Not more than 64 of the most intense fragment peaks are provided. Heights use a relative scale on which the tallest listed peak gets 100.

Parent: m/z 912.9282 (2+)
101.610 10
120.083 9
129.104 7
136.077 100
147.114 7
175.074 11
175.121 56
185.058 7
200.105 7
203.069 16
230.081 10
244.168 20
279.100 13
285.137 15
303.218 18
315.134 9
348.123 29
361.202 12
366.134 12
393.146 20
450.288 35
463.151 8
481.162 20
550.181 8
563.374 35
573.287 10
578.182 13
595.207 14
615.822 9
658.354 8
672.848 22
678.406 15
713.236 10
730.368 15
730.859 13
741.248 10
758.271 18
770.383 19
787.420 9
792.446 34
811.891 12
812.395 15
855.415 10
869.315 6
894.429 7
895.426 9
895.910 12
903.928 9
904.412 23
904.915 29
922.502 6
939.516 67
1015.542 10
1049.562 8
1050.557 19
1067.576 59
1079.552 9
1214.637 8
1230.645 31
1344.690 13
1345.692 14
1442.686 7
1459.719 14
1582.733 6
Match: DSYDNYQFNDIFKR (prob. 0.99)
PTMs: none
Chemical formula: C82H113N21O27
Calculated monoisotopic mass: 1823.8115 Da
Mass error: +16.6 ppm
Backbone bonds with an ion: 13 of 13
Precursor neutral mass: 1823.842 Da
Order not fixed by the main ion series: none
Assigned peaks: 120.08 -> immonium F | 136.08 -> immonium Y | 175.07 -> a2 | 175.12 -> y1 | 185.06 -> b2-H2O | 203.07 -> b2 | 230.08 -> int. DN | 279.10 -> int. YD | 303.22 -> y2 | 348.12 -> b3-H2O | 366.13 -> b3 | 393.15 -> int. YDN | 450.29 -> y3 | 463.15 -> b4-H2O | 481.16 -> b4 | 563.37 -> y4 | 578.18 -> b5-NH3 | 595.21 -> b5 | 615.82 -> y9²⁺ | 672.85 -> y10²⁺ | 678.41 -> y5 | 730.37 -> y11²⁺ | 741.25 -> b6-NH3 | 758.27 -> b6 | 792.45 -> y6 | 811.89 -> y12²⁺ | 812.40 -> y12²⁺ iso1 | 855.42 -> y13²⁺ | 903.93 -> precursor-H2O²⁺ | 904.41 -> precursor-NH3²⁺ | 904.92 -> precursor-NH3²⁺ iso1 | 939.52 -> y7 | 1049.56 -> y8-H2O | 1050.56 -> y8-NH3 | 1067.58 -> y8 | 1230.65 -> y9 | 1344.69 -> y10 | 1345.69 -> y10 iso1 | 1442.69 -> y11-NH3 | 1459.72 -> y11

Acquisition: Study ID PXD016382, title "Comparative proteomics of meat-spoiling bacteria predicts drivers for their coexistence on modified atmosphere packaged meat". The sample: material: bacterial cells; medium: meat simulation medium; time: exponential growth phase. The protease here was trypsin. Mass spectrometer: Q Exactive HF-X. Fragmentation method: HCD.